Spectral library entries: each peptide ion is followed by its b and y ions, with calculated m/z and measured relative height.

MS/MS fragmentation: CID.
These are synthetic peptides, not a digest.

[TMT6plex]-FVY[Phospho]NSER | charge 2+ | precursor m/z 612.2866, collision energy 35
175.1190 180 y1
304.1616 190 y2
374.6367 40 y5^2+
377.2386 569 b1
391.1936 160 y3
476.3070 450 b2
505.2365 100 y4
719.3367 190 b3
748.2662 280 y5
833.3796 430 b4
847.3346 559 y6
920.4117 220 b5
1049.4542 999 b6

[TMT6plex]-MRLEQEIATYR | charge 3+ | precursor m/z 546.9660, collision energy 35
175.1190 183 y1
259.1595 155 b2^2+
315.7016 42 b3^2+
338.1823 84 y2
361.2107 42 b1
376.7005 127 y6^2+
380.2229 492 b4^2+
439.2299 197 y3
440.7298 70 y7^2+
444.2522 183 b5^2+
505.2511 197 y8^2+
508.7735 957 b6^2+
510.2671 703 y4
517.3118 70 b2
565.3155 267 b7^2+
600.8340 464 b8^2+
623.3511 577 y5
630.3959 197 b3
639.8437 56 y10^2+
651.3579 999 b9^2+
732.8895 352 b10^2+
752.3937 253 y6
759.4385 28 b4
880.4523 239 y7
1009.4949 28 y8
1016.5396 28 b6
1122.5790 28 y9
1200.6608 14 b8
1301.7085 14 b9

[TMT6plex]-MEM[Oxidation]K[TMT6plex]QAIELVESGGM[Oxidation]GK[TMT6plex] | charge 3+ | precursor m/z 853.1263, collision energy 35
376.2757 166 y1
433.2972 250 y2
580.3326 83 y3
597.3248 166 b6^2+
637.2887 333 b3
653.8668 333 b7^2+
682.8683 83 y11^2+
694.3755 333 y5
718.3868 583 y12^2+
774.9301 416 b9^2+
781.4075 500 y6
782.4161 166 y13^2+
824.4644 500 b10^2+
888.9857 999 b11^2+
910.4501 416 y7
932.5016 250 b12^2+
961.0124 83 b13^2+
989.5231 250 b14^2+
1009.5186 166 y8
1063.0408 250 b15^2+
1091.5515 166 b16^2+
1122.6051 83 y9
1548.8530 166 b9

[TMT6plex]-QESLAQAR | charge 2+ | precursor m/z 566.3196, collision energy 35
175.1190 130 y1
246.1561 50 y2
323.1876 20 y6^2+
358.2288 280 b1
374.2146 70 y3
445.2518 70 y4
487.2714 999 b2
574.3034 180 b3
645.3679 539 y6
687.3875 430 b4
758.4246 559 b5
774.4105 440 y7
886.4832 509 b6
957.5203 370 b7

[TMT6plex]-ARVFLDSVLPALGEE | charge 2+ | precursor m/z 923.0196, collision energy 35
447.2086 60 y4
457.3084 10 b2
509.7978 40 b7^2+
559.3320 110 b8^2+
615.2985 460 y6
615.8740 380 b9^2+
664.4004 130 b10^2+
699.9189 470 b11^2+
703.4453 20 b4
728.3825 150 y7
756.4610 290 b12^2+
784.9717 150 b13^2+
816.5293 40 b5
849.4930 330 b14^2+
931.5563 500 b6
1018.5883 50 b7
1117.6567 260 b8
1230.7407 999 b9
1398.8307 110 b11
1511.9147 30 b12
1568.9362 20 b13

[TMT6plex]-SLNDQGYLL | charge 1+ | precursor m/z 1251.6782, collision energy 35
430.2863 40 b2
544.3292 90 b3
659.3562 909 b4
787.4147 240 b5
844.4362 260 b6
1007.4995 999 b7
1120.5836 979 b8

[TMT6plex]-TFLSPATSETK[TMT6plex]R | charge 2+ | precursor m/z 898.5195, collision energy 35
331.2179 210 b1
478.2863 430 b2
532.3768 40 y2
559.8220 90 y8^2+
591.3704 589 b3
603.3380 70 y9^2+
633.4245 280 y3
659.8801 150 y10^2+
678.4024 649 b4
733.4142 120 y11^2+
762.4671 40 y4
775.4551 20 b5
811.4637 270 b11^2+
846.4922 120 b6
849.4991 110 y5
947.5400 50 b7
950.5468 100 y6
1021.5839 80 y7
1034.5720 30 b8
1118.6367 999 y8
1163.6146 170 b9
1205.6687 619 y9
1264.6622 20 b10
1318.7528 230 y10
1465.8212 190 y11
1621.9202 110 b11

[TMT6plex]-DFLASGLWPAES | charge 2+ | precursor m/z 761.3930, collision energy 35
403.1823 450 y4
589.2617 190 y5
605.3496 20 b3
676.3867 70 b4
702.3457 10 y6
846.3992 40 y8
917.4363 10 y9
933.5243 260 b7
1119.6036 999 b8
1287.6935 20 b10

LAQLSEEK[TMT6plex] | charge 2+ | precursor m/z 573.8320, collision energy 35
185.1284 30 b2
313.1870 460 b3
361.2001 30 y4^2+
376.2757 679 y1
417.7422 30 y5^2+
426.2711 400 b4
481.7714 649 y6^2+
505.3183 719 y2
513.3031 330 b5
517.2900 90 y7^2+
634.3609 589 y3
642.3457 340 b6
721.3929 999 y4
771.3883 260 b7
834.4770 380 y5
962.5356 20 y6

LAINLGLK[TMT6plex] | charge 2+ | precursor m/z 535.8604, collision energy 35
185.1284 22 b2
298.2125 44 b3
376.2757 843 y1
387.2578 111 y5^2+
412.2554 266 b4
443.7998 155 y6^2+
479.3184 89 y7^2+
489.3598 422 y2
525.3395 422 b5
546.3813 999 y3
582.3610 133 b6
659.4653 178 y4
695.4450 200 b7
773.5082 200 y5

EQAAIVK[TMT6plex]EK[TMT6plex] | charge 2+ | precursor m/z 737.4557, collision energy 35
258.1085 70 b2
329.1456 40 b3
376.2757 460 y1
400.1827 130 b4
481.3260 270 y4^2+
485.3002 70 b7^2+
505.3183 280 y2
513.2667 60 b5
537.8680 250 y5^2+
549.8215 70 b8^2+
573.3865 609 y6^2+
608.9051 679 y7^2+
672.9344 999 y8^2+
862.5762 649 y3
961.6447 709 y4
969.5930 250 b7
1074.7288 250 y5
1098.6356 330 b8
1145.7659 80 y6
1216.8030 80 y7
1344.8615 30 y8

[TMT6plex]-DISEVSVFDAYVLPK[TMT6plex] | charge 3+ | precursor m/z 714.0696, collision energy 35
376.2757 62 y1
473.3285 999 y2
586.4125 321 y3
640.8762 12 y9^2+
674.3558 37 b4
684.3923 37 y10^2+
685.4810 173 y4
733.9265 12 y11^2+
773.4243 62 b5
848.5443 25 y5
959.5247 49 b7
1292.6571 25 b10